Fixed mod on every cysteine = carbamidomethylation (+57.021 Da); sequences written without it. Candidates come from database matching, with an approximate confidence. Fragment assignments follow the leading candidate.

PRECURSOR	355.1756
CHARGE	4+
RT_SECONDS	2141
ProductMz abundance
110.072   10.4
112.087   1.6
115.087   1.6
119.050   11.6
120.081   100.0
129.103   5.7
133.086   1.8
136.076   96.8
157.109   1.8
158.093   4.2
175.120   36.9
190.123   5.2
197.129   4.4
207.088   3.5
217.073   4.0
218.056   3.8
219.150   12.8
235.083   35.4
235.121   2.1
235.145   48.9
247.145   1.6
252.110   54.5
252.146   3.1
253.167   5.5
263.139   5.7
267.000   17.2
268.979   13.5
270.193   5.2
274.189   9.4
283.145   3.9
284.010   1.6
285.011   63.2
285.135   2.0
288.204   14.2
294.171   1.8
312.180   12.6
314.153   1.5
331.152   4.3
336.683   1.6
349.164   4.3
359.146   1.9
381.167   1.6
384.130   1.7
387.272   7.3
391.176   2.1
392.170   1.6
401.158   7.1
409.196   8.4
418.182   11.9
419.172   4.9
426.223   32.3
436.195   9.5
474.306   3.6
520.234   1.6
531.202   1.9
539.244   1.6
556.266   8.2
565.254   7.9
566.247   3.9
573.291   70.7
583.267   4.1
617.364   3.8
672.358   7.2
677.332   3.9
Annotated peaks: y1 +R = 175.120, y2 +H = 312.180, y3 +N = 426.223, y4 +F = 573.291, y5 +V = 672.358, y5(2+) = 336.683, b2 +NH = 252.110, b3 +P = 349.164, b4 +S = 436.195, b5 +F = 583.267, y1-H2O = 157.109, y1-NH3 = 158.093, y2-H2O = 294.171, y3-NH3 = 409.196, y4-NH3 = 556.266, b2-NH3 = 235.083, b3-H2O = 331.152, b4-H2O = 418.182, b4-NH3 = 419.172, b5-H2O = 565.254, VF-CO internal = 219.150, HP internal = 235.121, YV-CO internal = 235.145, VF internal = 247.145, YV internal = 263.139, H immonium = 110.072, R-NH3 immonium = 112.087, F immonium = 120.081, Y immonium = 136.076
ID: NHPSFYVFNHR (secure, 99%)
Modified residues: none
Elemental formula: C66H88N20O16
Mass error: +3.2 ppm
Matched intensity: 73%
Protein: ER membrane protein complex subunit 5 (MMGT1, Q8N4V1)
Location: 86-96
Measured neutral mass: 1416.673 Da
Residues the ladder does not order: N1-H2

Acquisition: organism=Homo sapiens. Protease used: trypsin. Fragmented using HCD.